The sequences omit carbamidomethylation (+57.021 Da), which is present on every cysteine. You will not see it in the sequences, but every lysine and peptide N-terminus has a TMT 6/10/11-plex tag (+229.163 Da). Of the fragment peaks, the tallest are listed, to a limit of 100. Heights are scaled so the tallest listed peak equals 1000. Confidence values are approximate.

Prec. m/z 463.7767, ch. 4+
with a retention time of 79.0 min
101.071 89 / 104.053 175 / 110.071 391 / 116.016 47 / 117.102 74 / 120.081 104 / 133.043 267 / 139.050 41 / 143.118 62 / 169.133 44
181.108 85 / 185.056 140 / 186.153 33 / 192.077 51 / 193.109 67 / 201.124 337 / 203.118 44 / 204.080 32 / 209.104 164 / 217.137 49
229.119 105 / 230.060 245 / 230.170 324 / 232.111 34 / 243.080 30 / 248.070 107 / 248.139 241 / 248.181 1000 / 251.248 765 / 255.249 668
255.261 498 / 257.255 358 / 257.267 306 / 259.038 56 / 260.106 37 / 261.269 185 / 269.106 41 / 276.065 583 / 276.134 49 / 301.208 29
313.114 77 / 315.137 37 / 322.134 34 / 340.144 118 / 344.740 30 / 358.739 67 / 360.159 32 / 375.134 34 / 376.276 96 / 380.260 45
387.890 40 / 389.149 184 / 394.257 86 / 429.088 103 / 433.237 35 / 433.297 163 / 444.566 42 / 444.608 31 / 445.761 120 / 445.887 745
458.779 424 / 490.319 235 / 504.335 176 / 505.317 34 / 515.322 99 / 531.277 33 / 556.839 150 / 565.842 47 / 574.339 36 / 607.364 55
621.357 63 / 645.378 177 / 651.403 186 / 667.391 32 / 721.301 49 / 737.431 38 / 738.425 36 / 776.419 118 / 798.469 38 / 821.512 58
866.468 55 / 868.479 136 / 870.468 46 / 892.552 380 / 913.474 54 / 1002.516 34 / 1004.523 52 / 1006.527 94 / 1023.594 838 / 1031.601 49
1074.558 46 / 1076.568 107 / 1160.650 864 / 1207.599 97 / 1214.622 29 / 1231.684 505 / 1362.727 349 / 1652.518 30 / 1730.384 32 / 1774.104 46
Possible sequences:
1. KEAEITTMGGK | probable
Modified residues: only the fixed ones
Chemical formula: C72[13C]12H145N16[15N]3O24S
Matched intensity: 12%
Bonds covered: 9 of 10
Protein's organism: Cyprinodon variegatus
Neutral mass: 1851.078 Da
Cleavage: one end was not made by the enzyme
Residues the ladder does not order: K1-E2
Annotation:
376.28 → y1
433.30 → y2
490.32 → y3
621.36 → y4
358.74 → b2++
394.26 → b3++
458.78 → b4++
515.32 → b5++
565.84 → b6++
556.84 → b6-H2O++
607.36 → b7-H2O++
104.05 → Imm-M
230.17 → tag ion

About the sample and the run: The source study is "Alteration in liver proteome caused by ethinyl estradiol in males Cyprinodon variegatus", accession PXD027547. The sample derives from Cyprinodon variegatus. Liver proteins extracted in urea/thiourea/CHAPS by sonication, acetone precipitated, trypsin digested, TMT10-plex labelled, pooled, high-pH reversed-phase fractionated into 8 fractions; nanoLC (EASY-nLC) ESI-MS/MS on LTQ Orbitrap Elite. Recorded for this sample: run type: fraction series; material: liver; sex: male; TMT mix: 5 ethinyl estradiol 100 ng/L pools and 5 solvent control (DMSO) pools; time: 7 days exposure. For digestion, trypsin was used. The instrument used was LTQ Orbitrap Elite.